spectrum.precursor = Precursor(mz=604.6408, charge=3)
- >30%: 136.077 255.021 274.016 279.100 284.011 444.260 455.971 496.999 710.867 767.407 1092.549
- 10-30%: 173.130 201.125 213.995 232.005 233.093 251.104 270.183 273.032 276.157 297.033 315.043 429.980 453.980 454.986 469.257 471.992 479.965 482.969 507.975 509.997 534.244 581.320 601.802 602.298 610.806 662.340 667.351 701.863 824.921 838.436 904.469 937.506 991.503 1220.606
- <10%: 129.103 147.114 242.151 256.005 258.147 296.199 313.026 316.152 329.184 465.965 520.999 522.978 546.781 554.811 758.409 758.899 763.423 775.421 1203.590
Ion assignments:
* 147.114 = y1
* 276.157 = y2
* 534.244 = y4
* 662.340 = y5
* 775.421 = y6
* 904.469 = y7
* 991.503 = y8
* 1092.549 = y9
* 546.781 = y9^2
* 1220.606 = y10
* 610.806 = y10^2
* 667.351 = y11^2
* 710.867 = y12^2
* 767.407 = y13^2
* 824.921 = y14^2
* 279.100 = b2
* 129.103 = y1-H2O
* 258.147 = y2-H2O
* 1203.590 = y10-NH3
* 601.802 = y10-H2O^2
* 602.298 = y10-NH3^2
* 701.863 = y12-H2O^2
* 758.409 = y13-H2O^2
* 758.899 = y13-NH3^2
* 251.104 = a2
* 173.130 = int. LS-CO
* 201.125 = int. LS
* 242.151 = int. LQ
* 316.152 = int. DLS
* 329.184 = int. SLQ
* 136.077 = imm. Y
Top candidate: YDLSLQTSEIKEEEK, 99%
PTMs: none
Formula: C78H126N18O31
Monoisotopic mass: 1810.8836 Da
Matched intensity: 50%
Backbone bonds with an ion: 13 of 14

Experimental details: The biological source of the sample is Homo sapiens. Method used for fragmentation: HCD.